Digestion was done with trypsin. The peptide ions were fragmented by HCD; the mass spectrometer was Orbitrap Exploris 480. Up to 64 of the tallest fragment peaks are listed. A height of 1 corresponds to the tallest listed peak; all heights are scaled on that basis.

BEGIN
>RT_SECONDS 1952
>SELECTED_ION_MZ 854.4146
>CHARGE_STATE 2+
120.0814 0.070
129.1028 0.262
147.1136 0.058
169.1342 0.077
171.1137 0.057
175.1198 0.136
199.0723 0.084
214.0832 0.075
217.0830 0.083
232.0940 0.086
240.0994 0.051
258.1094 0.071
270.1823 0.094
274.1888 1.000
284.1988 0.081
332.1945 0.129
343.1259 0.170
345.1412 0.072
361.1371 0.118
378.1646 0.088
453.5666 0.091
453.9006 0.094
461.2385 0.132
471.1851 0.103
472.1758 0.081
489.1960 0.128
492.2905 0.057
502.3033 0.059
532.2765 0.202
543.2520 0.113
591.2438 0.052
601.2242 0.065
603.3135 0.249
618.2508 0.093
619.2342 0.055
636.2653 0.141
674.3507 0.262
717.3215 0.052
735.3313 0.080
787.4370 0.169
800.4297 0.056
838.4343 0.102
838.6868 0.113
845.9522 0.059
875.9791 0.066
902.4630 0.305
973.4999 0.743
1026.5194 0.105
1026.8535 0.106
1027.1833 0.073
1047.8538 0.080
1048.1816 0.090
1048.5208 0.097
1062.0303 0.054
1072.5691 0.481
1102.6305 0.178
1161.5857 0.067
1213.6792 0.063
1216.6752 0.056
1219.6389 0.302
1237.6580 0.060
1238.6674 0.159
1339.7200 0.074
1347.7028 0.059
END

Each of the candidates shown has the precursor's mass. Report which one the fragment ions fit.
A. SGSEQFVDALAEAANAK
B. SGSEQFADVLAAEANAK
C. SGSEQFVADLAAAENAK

Candidate C.

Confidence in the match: 99%
What each peak is: 973.4999 = y10, 1072.5691 = y11, 902.4630 = y9, 1219.6389 = y12, 129.1028 = y1-H2O, 674.3507 = y7, 603.3135 = y6, 532.2765 = y5, 343.1259 = b4-H2O, 787.4370 = y8, 636.2653 = b6, 461.2385 = y4, 332.1945 = y3, 489.1960 = b5, 361.1371 = b4, 471.1851 = b5-H2O, 618.2508 = b6-H2O, 232.0940 = b3, 199.0723 = int. SE-H2O, 217.0830 = int. SE, 735.3313 = b7, 214.0832 = b3-H2O, 345.1412 = int. SEQ, 258.1094 = int. EQ, 120.0814 = immonium F, 1347.7028 = y13, 147.1136 = y1, 171.1137 = int. VA, 619.2342 = b6-NH3, 717.3215 = b7-H2O, 240.0994 = int. EQ-H2O